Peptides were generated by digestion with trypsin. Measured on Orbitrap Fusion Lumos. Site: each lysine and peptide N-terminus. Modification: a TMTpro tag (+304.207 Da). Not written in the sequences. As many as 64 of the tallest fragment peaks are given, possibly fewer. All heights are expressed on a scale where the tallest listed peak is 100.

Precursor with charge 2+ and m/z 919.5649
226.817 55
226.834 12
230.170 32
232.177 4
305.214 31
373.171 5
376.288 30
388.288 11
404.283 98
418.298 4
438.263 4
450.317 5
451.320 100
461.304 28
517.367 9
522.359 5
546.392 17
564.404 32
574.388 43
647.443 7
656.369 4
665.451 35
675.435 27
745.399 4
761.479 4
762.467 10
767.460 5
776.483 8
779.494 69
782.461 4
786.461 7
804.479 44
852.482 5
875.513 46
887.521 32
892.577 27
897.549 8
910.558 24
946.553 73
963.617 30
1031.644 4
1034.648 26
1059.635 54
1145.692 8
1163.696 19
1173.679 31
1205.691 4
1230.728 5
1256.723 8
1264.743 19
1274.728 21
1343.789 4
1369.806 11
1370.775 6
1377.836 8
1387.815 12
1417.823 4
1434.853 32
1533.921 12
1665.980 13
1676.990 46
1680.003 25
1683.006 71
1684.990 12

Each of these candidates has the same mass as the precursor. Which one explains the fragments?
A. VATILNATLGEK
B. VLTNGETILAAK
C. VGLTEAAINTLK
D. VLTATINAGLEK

C
Compare the matched b and y ions: 4 for A, 6 for B, 22 for C and 6 for D.

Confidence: very high, 99%
Explained peaks: cleaved tag = 305.214 | TEAA internal = 373.171 | a1 = 376.288 | b1 = 404.283 | y1 = 451.320 | b2 = 461.304 | a3 = 546.392 | y2 = 564.404 | b3 = 574.388 | y3-H2O = 647.443 | y3 = 665.451 | b4 = 675.435 | y4-H2O = 761.479 | y4-NH3 = 762.467 | a5 = 776.483 | y4 = 779.494 | b5-H2O = 786.461 | b5 = 804.479 | b6 = 875.513 | y5 = 892.577 | p-H2O++ = 910.558 | b7 = 946.553 | y6 = 963.617 | a8 = 1031.644 | y7 = 1034.648 | b8 = 1059.635 | y8-H2O = 1145.692 | y8 = 1163.696 | b9 = 1173.679 | b10-H2O = 1256.723 | y9 = 1264.743 | b10 = 1274.728 | b11-H2O = 1369.806 | b11-NH3 = 1370.775 | y10 = 1377.836 | b11 = 1387.815 | y11-NH3 = 1417.823 | y11 = 1434.853